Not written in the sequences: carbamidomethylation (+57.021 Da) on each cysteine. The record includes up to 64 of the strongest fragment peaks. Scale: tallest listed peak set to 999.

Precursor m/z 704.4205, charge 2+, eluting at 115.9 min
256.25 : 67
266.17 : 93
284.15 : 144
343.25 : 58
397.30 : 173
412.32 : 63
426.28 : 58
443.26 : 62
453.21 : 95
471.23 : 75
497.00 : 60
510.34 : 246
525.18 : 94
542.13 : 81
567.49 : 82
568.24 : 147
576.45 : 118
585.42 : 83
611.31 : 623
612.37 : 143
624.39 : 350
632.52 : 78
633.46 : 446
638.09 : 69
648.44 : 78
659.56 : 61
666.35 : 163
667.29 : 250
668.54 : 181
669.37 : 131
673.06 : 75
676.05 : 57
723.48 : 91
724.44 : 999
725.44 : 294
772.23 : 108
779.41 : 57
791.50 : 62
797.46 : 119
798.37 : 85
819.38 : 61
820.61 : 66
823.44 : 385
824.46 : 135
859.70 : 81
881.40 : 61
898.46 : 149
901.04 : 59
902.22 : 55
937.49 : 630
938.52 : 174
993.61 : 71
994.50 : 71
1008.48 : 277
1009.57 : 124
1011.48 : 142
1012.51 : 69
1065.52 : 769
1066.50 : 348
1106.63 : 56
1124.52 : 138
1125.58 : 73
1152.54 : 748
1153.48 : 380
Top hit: AALSGANVLTLIEK(+8.01), 99%
Calculated mass: 1406.8224 Da | Mass error: +2.9 ppm | Matched intensity: 82% | Organism: Homo sapiens | Neutral mass: 1406.826 Da | Residues whose order the peaks leave open: E13-K14
Identified fragments:
mz,ion
284.15,y2+
397.30,y3+
510.34,y4+
611.31,y5+
724.44,y6+
823.44,y7+
412.32,y7++
937.49,y8+
1008.48,y9+
1065.52,y10+
1152.54,y11+
633.46,y12++
343.25,b4+
471.23,b6+
797.46,b9+
898.46,b10+
1011.48,b11+
1124.52,b12+
266.17,y2-H2O+
624.39,y12-H2O++
453.21,b6-H2O+
568.24,b7-NH3+
666.35,b8-H2O+
667.29,b8-NH3+
779.41,b9-H2O+
881.40,b10-NH3+
993.61,b11-H2O+
1106.63,b12-H2O+
443.26,a6+
612.37,y5+ iso1
725.44,y6+ iso1
824.46,y7+ iso1
938.52,y8+ iso1
1009.57,y9+ iso1
1012.51,b11+ iso1
1066.50,y10+ iso1
1125.58,b12+ iso1
1153.48,y11+ iso1

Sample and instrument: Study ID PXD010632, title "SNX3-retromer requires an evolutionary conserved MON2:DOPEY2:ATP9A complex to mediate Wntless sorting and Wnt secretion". Source species: Homo sapiens. The sample: strain: RPE-1; material: cell lysate; extract: GFP nanotrap immunoprecipitation; silac channels: GFP (light), GFP-SNX3 (medium), GFP-SNX12 (heavy). The peptides result from digestion with trypsin. Instrument: LTQ Orbitrap Velos, CID. Fragment tolerance: 0.5 m/z.